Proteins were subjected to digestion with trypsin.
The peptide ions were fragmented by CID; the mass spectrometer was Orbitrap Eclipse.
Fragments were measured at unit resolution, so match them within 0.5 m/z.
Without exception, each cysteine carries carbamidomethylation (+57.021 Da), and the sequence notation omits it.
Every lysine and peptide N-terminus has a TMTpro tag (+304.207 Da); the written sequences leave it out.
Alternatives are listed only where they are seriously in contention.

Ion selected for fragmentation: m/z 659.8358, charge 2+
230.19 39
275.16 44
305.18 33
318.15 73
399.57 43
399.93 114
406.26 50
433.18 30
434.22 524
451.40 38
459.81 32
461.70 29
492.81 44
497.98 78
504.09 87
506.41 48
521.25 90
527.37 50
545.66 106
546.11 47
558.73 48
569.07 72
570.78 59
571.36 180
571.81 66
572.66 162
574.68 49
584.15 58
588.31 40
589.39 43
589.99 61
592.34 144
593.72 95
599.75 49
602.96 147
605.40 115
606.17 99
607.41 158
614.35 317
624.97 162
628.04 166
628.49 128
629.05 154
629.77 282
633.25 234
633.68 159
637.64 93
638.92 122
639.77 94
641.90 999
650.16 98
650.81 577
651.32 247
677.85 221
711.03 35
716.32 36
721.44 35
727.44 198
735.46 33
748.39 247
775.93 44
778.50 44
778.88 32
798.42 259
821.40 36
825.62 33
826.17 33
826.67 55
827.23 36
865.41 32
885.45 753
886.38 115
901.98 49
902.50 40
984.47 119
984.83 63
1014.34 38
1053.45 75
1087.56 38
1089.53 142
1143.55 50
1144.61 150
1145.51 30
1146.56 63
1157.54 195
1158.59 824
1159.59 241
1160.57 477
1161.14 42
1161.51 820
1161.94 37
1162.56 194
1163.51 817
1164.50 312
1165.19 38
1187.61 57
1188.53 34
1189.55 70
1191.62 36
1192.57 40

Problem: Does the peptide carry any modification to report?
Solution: None.

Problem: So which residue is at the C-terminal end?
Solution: Arginine, i.e. R.

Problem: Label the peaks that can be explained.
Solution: 521.25 = y3 +WCR, 592.34 = y4 +A, 748.39 = y6 +GV, 885.45 = y7 +H, 434.22 = b1 +E, 571.36 = b2 +H, 628.49 = b3 +G, 727.44 = b4 +V, 798.42 = b5 +A, 399.93 = b5^2+, 984.47 = b6 +W, 1144.61 = b7 +C, 318.15 = y2-17, 406.26 = a1, 650.81 = prec-18^2+, 886.38 = y7 isotope, 1145.51 = b7 isotope

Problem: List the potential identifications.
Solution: EHGVAWCR, probability 0.99

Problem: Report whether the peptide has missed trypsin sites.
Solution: Zero.

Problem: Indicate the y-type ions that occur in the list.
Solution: y3, y4, y6 and y7.

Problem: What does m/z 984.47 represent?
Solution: Assignment for m/z 984.47: b6, i.e. the first 6 residues (EHGVAW), charge 1+.